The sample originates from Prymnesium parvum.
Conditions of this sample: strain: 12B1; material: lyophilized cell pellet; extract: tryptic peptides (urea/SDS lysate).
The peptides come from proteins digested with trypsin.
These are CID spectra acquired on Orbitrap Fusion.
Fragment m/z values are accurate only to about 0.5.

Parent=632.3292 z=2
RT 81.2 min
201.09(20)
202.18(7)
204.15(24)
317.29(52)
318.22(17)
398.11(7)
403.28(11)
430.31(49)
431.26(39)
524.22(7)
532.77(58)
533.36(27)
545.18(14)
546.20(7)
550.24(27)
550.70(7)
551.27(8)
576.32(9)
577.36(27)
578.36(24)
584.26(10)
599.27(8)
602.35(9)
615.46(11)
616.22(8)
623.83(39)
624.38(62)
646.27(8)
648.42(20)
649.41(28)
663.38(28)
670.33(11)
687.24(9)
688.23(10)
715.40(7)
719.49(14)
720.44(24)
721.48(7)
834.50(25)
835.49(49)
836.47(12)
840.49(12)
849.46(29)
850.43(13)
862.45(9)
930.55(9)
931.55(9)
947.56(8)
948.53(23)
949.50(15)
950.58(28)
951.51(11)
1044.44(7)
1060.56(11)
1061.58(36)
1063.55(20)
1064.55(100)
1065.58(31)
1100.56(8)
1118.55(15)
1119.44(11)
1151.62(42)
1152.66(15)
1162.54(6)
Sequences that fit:
#1 ISNDDAAFILGK	very high
Formula: C56H90N14O19; Calculated monoisotopic mass: 1262.6507 Da; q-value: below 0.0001; Taxon: Prymnesium parvum; Order not shown by the fragments: I1-S2, G11-K12
Peak identities: 532.77 [y10^2+], 317.29 [y3], 430.31 [y4], 577.36 [y5], 834.50 [y8], 204.15 [y2], 648.42 [y6], 1063.55 [y10], 201.09 [b2], 949.50 [y9], 545.18 [b5], 719.49 [y7], 670.33 [b7-17], 1060.56 [b10], 687.24 [b7], 1100.56 [b11-17], 599.27 [b6-17], 947.56 [b9], 546.20 [b5 isotope]